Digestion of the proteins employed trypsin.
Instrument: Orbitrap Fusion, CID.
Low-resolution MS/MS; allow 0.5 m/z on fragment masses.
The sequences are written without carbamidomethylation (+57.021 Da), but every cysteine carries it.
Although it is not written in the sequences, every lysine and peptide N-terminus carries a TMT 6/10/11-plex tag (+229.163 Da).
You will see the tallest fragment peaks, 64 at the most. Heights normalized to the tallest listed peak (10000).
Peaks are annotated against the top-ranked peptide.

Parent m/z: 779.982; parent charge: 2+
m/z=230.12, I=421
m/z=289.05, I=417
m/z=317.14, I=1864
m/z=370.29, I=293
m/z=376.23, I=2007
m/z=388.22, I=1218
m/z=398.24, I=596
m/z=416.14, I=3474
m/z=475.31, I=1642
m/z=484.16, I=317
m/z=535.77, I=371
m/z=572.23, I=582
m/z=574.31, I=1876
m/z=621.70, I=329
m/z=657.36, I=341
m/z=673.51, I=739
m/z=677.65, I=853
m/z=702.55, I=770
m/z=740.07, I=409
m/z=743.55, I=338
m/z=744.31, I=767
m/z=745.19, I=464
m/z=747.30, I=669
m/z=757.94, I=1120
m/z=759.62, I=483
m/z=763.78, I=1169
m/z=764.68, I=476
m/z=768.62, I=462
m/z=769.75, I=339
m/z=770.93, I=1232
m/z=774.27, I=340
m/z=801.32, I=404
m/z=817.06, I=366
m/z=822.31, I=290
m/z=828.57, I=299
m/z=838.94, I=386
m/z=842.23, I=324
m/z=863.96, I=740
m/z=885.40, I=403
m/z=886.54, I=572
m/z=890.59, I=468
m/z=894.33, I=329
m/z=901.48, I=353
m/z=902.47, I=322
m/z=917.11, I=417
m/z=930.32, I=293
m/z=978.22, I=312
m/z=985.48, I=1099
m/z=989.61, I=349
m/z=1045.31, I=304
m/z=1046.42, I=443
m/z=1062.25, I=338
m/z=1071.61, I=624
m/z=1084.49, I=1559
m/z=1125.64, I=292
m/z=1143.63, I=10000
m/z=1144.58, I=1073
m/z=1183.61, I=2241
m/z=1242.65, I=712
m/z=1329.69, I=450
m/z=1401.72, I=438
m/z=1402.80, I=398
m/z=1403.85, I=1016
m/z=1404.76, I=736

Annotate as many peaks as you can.
y(1) +K at 376.23 | y(2) +V at 475.31 | y(3) +V at 574.31 | y(4) +V at 673.51 | y(7) +SQT at 989.61 | y(9) +PG at 1143.63 | y(10) +V at 1242.65 | b(1) +S at 317.14 | b(2) +V at 416.14 | b(5) +PGS at 657.36 | b(7) +QT at 886.54 | b(8) +V at 985.48 | b(9) +V at 1084.49 | b(10) +V at 1183.61 | y(6)-NH3 at 885.40 | y(9)-H2O at 1125.64 | b(2)-H2O at 398.24 | a(1) at 289.05 | a(2) at 388.22 | parent-H2O^2 at 770.93 | y(9)+i at 1144.58

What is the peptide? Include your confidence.
SVPGSQTVVVK
Chance of being right: 0.99